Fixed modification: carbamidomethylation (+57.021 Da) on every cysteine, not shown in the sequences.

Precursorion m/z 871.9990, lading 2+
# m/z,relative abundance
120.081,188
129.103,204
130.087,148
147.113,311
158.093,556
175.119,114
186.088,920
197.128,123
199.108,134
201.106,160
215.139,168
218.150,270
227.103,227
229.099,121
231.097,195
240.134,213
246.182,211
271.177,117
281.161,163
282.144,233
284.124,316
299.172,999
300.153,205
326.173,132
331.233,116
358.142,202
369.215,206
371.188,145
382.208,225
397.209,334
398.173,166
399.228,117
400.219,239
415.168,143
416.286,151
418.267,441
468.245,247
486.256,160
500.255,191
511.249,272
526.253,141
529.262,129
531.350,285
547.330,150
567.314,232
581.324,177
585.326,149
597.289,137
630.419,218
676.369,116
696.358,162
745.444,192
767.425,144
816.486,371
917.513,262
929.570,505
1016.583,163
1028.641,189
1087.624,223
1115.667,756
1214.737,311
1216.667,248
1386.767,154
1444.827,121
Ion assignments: [(147.11, "y1"), (218.15, "y2"), (331.23, "y3"), (418.27, "y4"), (531.35, "y5"), (630.42, "y6"), (745.44, "y7"), (816.49, "y8"), (929.57, "y9"), (1028.64, "y10"), (1115.67, "y11"), (1214.74, "y12"), (1444.83, "y14"), (186.09, "b2"), (299.17, "b3"), (400.22, "b4"), (529.26, "b5"), (129.10, "y1-H2O"), (130.09, "y1-NH3"), (281.16, "b3-H2O"), (282.14, "b3-NH3"), (382.21, "b4-H2O"), (511.25, "b5-H2O"), (158.09, "a2"), (271.18, "a3"), (197.13, "int. LT-H2O"), (215.14, "int. LT"), (231.10, "int. TE"), (300.15, "int. LAD")]
Proposed peptide: NALTEVSVLADVLSIAK (confidence 0.99)
Modified residues: none
Elemental formula: C77H135N19O26
Theoretical neutral mass: 1741.9826 Da
Intensity explained: 59%
Bonds covered: 15 of 16
Measured neutral mass: 1741.983 Da
Order not shown by the fragments: N1-A2

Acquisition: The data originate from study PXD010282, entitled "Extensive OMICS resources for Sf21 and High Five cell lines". The study's record names Spodoptera frugiperda and Trichoplusia ni. Digestion protease: trypsin. The software merged each recognised isotope cluster into one peak at charge 1.